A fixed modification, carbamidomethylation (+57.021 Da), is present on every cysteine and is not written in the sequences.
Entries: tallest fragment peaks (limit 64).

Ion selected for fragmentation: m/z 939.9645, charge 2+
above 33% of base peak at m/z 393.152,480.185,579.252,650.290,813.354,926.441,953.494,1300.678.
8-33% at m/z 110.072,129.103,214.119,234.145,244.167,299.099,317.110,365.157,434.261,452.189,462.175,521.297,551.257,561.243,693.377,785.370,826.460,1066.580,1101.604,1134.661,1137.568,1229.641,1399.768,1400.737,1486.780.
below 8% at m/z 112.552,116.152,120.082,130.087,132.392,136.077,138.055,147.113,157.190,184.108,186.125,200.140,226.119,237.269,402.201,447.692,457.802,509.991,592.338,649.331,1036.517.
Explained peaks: 147.11 is y1 +K, 234.15 is y2 +S, 434.26 is y4 +SL, 521.30 is y5 +S, 693.38 is y7 +TA, 953.49 is y9 +PY, 1066.58 is y10 +L, 1229.64 is y11 +Y, 1300.68 is y12 +A, 1486.78 is y14 +SV, 393.15 is b4, 480.19 is b5 +S, 579.25 is b6 +V, 650.29 is b7 +A, 813.35 is b8 +Y, 926.44 is b9 +L, 129.10 is y1-H2O, 130.09 is y1-NH3, 462.18 is b5-H2O, 561.24 is b6-H2O, 365.16 is a4, 452.19 is a5, 551.26 is a6, 110.07 is imm H, 136.08 is imm Y
Peptide call: (pyro)-QGSHSVAYLPYTASSLSK
Conf.: very high
Alternative assignments: none in contention
Modifications: cyclisation to pyroglutamate on the N-terminus | Molecular formula: C84H127N21O28 | Source protein: TGF-beta-activated kinase 1 and MAP3K7-binding protein 3 (TAB3, Q8N5C8) | Precursor neutral mass: 1877.914 Da

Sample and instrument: organism=Homo sapiens. Sample conditions: strain: HEK293T; material: cells; method: Q Exactive, data-dependent MS/MS. Peptides were generated by digestion with trypsin. Precursors were fragmented using HCD.